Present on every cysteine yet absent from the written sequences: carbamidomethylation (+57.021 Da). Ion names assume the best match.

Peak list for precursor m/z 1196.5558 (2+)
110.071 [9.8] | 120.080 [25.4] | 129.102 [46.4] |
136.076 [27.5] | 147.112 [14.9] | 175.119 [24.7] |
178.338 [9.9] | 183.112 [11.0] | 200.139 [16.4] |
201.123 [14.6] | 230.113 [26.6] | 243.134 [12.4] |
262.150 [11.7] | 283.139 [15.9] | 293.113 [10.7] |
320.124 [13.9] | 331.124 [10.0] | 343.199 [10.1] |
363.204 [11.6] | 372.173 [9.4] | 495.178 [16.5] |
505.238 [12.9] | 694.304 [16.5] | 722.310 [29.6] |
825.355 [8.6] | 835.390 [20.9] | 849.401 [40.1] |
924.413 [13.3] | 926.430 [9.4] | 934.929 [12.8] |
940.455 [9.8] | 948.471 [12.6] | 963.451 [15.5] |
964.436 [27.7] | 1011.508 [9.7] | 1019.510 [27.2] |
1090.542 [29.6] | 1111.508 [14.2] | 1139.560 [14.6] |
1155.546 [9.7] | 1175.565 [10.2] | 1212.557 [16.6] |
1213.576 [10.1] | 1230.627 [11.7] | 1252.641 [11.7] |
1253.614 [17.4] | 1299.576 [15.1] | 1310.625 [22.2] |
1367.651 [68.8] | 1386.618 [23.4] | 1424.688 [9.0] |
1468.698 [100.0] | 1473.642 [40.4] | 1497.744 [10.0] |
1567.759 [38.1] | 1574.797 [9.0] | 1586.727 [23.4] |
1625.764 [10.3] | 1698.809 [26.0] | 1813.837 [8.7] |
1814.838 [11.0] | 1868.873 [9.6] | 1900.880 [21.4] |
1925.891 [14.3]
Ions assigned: [(136.076, "immonium Y"), (175.119, "y1+"), (183.112, "b2-NH3+"), (200.139, "b2+"), (201.123, "VT internal"), (293.113, "YE internal"), (363.204, "b3+"), (495.178, "y3+"), (694.304, "b6+"), (722.310, "y5+"), (825.355, "b7+"), (835.390, "y6+"), (924.413, "b8+"), (940.455, "b18-H2O++"), (948.471, "y7+"), (1019.510, "y8+"), (1090.542, "y9+"), (1253.614, "y10+"), (1310.625, "y11+"), (1367.651, "y12+"), (1468.698, "y13+"), (1567.759, "y14+"), (1698.809, "y15+"), (1813.837, "y16+"), (1814.838, "y16+ iso1"), (1900.880, "y17+")]
Peptide call: AKYESDMVTGGYAALINLCCR
Confidence in the match: 0.99
Molecular formula: C101H162N28O33S3
Theoretical neutral mass: 2391.1021 Da
Explained intensity: 50%
Protein: Leucine-rich PPR motif-containing protein, mitochondrial (LRPPRC, P42704)
Order taken from the database: A1-K2, N17-L18

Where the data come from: The analysed material came from Homo sapiens. Sample details: strain: HEK293T; material: cells; genotype: control vector; treatment: control (empty vector); extract: anti-Flag immunoprecipitation. Peptides were generated by digestion with trypsin. Tandem mass spectra were obtained on Orbitrap Fusion Lumos by means of HCD fragmentation.